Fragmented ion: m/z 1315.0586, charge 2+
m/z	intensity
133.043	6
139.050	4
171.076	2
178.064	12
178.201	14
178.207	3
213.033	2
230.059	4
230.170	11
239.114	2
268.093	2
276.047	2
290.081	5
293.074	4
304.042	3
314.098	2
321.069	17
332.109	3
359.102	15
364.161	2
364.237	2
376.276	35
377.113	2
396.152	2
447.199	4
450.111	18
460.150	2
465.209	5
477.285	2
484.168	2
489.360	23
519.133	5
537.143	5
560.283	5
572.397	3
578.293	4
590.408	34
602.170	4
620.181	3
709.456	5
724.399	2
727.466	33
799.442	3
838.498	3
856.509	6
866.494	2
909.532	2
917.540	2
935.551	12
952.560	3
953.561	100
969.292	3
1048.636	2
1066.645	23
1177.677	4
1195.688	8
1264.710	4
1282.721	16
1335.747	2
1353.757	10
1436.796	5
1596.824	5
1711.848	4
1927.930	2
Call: C(cam)C(cam)ESTSEDC(cam)M(ox)ASELPEHTIK(tmt)
Confidence: 0.99
Not ruled out: n/a
Modified residues: carbamidomethylation on C1, carbamidomethylation on C2, carbamidomethylation on C9, oxidation on M10 and a TMT 6/10/11-plex tag on K20 | Error: +0.4 ppm | Explained intensity: 84% | Order not shown by the fragments: T5-D8, C9-M10
Ion assignments:
376.276,y1
489.360,y2
590.408,y3
727.466,y4
856.509,y5
953.561,y6
1066.645,y7
1195.688,y8
1282.721,y9
1353.757,y10
321.069,b2
450.111,b3
537.143,b4
969.292,b8
572.397,y3-H2O
709.456,y4-H2O
838.498,y5-H2O
935.551,y6-H2O
1048.636,y7-H2O
1177.677,y8-H2O
1264.710,y9-H2O
1335.747,y10-H2O
1436.796,y11-CH4SO
1596.824,y12-CH4SO
1711.848,y13-CH4SO
1927.930,y15-CH4SO
519.133,b4-H2O
620.181,b5-H2O
133.043,a1
293.074,a2
239.114,HT internal
290.081,C(cam)E internal
314.098,SED-H2O internal
332.109,SED internal
359.102,C(cam)ES-H2O internal
364.161,PEH internal
377.113,C(cam)ES internal
465.209,PEHT internal
578.293,PEHTI internal
230.170,cleaved tag

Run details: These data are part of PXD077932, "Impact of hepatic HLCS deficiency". The sample was obtained from Mus musculus. Sample conditions: run type: fraction series; material: liver; genotype: Hlcs floxed; time: 24 h fasted; tmt mix: eGFP-injected control and iCre-injected Hlcs liver knockout; fraction: 13. Peptides were produced with trypsin as the protease. Mass spectrometer: Orbitrap Fusion Lumos. Fragmentation method: HCD.